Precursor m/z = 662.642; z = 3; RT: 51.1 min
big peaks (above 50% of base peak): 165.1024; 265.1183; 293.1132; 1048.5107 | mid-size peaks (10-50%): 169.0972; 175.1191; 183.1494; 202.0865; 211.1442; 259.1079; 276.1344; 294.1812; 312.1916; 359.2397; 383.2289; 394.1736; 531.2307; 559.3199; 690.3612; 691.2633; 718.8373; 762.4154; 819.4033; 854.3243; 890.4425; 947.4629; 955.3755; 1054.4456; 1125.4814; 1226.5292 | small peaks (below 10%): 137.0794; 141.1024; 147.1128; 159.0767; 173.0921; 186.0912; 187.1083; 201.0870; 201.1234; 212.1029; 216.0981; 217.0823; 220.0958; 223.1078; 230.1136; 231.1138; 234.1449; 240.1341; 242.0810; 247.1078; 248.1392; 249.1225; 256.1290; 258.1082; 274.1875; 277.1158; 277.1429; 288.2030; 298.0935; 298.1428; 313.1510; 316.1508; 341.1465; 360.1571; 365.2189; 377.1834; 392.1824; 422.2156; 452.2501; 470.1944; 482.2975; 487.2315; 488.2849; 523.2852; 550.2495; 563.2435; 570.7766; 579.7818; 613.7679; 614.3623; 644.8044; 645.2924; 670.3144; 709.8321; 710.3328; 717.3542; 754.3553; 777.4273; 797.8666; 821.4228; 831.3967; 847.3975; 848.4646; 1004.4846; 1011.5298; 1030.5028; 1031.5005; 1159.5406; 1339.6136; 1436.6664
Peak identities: 265.12 a2+, 293.11 b2+, 955.38 y7+, 718.84 y12++, 1226.53 y10+, 1054.45 y8+, 1125.48 y9+, 854.32 y6+, 312.19 internal PLT, 383.23 internal APLT, 691.26 y5+, 531.23 y4+, 294.18 internal PLT-H2O, 394.17 y3+, 1436.67 y12+, 613.77 y10++, 710.33 y12-H2O++ 13C, 709.83 y12-H2O++, 754.36 y13++, 256.13 internal SAP, 482.30 internal PLTAV, 1339.61 y11+, 392.18 b3+, 316.15 internal EVS, 234.14 y2+, 670.31 y11++, 797.87 y14++, 563.24 y9++, 147.11 y1+, 847.40 y15++, 550.25 b5+
Match: YEVSAPLTAVTYC(cam)HC(cam)SK
Estimated probability: 99%
Calculated monoisotopic mass: 1984.9023 Da
Intensity explained: 42%
Cleavages seen: 15 of 16
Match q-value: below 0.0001
Order not fixed by the main ion series: Y1-E2

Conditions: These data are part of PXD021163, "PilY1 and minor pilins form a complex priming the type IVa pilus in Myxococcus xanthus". The sample was sourced from Myxococcus xanthus DK 1622. Enzyme used for proteolysis: trypsin. For these measurements the instrument was Q Exactive.